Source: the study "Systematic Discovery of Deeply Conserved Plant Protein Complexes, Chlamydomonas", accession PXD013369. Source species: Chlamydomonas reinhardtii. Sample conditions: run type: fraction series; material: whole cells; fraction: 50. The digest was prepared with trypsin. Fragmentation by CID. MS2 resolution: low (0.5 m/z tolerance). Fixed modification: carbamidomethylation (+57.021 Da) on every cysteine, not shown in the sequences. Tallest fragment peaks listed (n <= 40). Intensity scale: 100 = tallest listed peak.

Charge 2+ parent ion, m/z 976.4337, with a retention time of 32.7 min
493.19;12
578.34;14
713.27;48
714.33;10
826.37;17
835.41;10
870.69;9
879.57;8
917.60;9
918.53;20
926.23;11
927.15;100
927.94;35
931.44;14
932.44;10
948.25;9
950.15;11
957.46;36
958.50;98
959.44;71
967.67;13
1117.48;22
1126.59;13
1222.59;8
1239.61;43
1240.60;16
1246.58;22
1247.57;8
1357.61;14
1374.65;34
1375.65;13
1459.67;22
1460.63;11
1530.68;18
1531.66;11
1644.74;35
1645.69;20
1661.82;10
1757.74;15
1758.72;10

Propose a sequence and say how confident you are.
1. GHINGVQECMIGYSDSGK, probability 99%

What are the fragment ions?
493.19 (y5); 578.34 (b6); 713.27 (y7); 714.33 (y7 13C); 826.37 (y8); 835.41 (b8); 879.57 (y16 2+); 948.25 (y17 2+); 957.46 (y9); 967.67 (parent-H2O 2+); 1117.48 (y10); 1126.59 (b10); 1222.59 (b11-NH3); 1239.61 (b11); 1240.60 (b11 13C); 1246.58 (y11); 1247.57 (y11 13C); 1357.61 (y12-NH3); 1374.65 (y12); 1375.65 (y12 13C); 1459.67 (b13); 1460.63 (b13 13C); 1530.68 (y14); 1531.66 (y14 13C); 1644.74 (y15); 1645.69 (y15 13C); 1661.82 (b15); 1757.74 (y16); 1758.72 (y16 13C)

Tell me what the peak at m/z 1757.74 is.
m/z 1757.74 is labelled y16, which refers to the last 16 residues (INGVQECMIGYSDSGK), charge 1+.

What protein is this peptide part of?
Phosphoenolpyruvate carboxylase 1 (Ppc1, P81831), residues 587 to 604 (other genes whose proteins hold it: 1).